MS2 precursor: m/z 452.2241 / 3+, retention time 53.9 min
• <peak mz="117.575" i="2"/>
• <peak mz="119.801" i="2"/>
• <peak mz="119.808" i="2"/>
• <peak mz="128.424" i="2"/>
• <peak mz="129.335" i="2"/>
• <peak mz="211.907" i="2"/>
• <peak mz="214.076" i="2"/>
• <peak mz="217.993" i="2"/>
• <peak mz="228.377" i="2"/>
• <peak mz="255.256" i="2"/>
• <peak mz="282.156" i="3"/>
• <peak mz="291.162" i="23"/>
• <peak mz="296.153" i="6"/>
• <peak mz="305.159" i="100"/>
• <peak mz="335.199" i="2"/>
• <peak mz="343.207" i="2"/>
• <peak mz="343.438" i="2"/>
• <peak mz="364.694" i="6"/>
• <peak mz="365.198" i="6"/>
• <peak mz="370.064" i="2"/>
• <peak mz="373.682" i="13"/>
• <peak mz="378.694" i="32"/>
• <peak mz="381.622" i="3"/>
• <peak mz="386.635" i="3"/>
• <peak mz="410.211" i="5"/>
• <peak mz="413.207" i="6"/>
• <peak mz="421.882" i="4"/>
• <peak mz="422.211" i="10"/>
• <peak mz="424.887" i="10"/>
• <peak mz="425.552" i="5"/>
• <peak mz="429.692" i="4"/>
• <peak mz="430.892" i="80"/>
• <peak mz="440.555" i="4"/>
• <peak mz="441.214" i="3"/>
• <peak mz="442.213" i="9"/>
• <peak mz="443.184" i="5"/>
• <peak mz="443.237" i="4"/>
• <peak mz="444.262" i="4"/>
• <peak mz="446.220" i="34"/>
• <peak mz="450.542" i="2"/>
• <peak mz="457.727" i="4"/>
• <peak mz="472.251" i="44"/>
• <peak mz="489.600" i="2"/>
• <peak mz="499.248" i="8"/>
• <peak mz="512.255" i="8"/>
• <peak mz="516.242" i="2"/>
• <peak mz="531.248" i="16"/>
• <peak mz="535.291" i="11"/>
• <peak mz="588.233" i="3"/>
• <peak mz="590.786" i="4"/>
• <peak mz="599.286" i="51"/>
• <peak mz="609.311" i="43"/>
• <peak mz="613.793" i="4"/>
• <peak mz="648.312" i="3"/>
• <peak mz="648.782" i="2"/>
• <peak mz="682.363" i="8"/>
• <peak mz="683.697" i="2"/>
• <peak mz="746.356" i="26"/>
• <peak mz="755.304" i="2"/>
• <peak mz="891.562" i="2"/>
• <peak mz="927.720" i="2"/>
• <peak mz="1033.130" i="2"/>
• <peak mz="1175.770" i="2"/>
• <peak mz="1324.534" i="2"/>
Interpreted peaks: 305.159 -> b5 2+; 430.892 -> precursor-CH4SO 3+; 599.286 -> y5; 472.251 -> b4; 609.311 -> b5; 446.220 -> precursor-H2O 3+; 378.694 -> b6 2+; 746.356 -> y6; 531.248 -> b9 2+; 373.682 -> y6 2+; 535.291 -> y5-CH4SO; 422.211 -> b7 2+; 442.213 -> y7 2+; 512.255 -> y4; 413.207 -> b7-H2O 2+; 296.153 -> b5-H2O 2+; 410.211 -> y7-CH4SO 2+; 457.727 -> b8 2+; 590.786 -> y10-H2O 2+; 441.214 -> y3; 343.207 -> b3
Call: RVSEHFSAM[Oxidation]FK (near certain, 99%)
Molecular formula: C60H91N17O17S
Intensity explained: 76%
Bonds covered: 7 of 10
Organism: Homo sapiens
Residues the ladder does not order: R1-S3, F10-K11

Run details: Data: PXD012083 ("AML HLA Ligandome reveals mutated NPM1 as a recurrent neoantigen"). The sample was prepared from Homo sapiens. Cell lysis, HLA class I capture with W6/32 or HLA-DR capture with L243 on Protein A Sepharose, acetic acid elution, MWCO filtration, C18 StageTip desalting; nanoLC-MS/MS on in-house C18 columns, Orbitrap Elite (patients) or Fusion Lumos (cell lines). Experimental condition: material: peripheral blood mononuclear cells; clinical group: acute myeloid leukemia; extract: HLA-bound peptides (immunoprecipitation). No protease was added before measurement. The data were collected using CID fragmentation.